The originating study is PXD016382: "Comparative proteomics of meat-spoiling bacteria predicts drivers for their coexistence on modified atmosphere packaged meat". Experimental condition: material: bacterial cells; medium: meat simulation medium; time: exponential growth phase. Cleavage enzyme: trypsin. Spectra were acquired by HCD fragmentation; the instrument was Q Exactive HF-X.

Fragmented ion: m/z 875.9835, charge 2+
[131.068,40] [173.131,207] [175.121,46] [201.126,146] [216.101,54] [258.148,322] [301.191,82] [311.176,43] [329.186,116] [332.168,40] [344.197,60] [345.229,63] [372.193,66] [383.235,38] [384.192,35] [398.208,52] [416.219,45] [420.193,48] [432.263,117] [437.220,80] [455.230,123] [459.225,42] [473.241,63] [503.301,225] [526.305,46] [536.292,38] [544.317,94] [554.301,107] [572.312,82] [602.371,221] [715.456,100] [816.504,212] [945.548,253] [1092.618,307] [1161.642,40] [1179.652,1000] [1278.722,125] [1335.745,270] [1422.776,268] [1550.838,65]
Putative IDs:
1. SLGASGVSFETIVASGLR	99%
Explained intensity: 90%
Matched peaks: 175.12 y1; 345.23 y3; 432.26 y4; 503.30 y5; 602.37 y6; 715.46 y7; 816.50 y8; 945.55 y9; 1092.62 y10; 1179.65 y11; 1278.72 y12; 1335.75 y13; 1422.78 y14; 1550.84 y16; 201.13 b2; 258.15 b3; 329.19 b4; 416.22 b5; 473.24 b6; 572.31 b7; 1161.64 y11-H2O; 311.18 b4-H2O; 398.21 b5-H2O; 455.23 b6-H2O; 554.30 b7-H2O; 173.13 a2; 301.19 a4; 544.32 a7; 216.10 int. GAS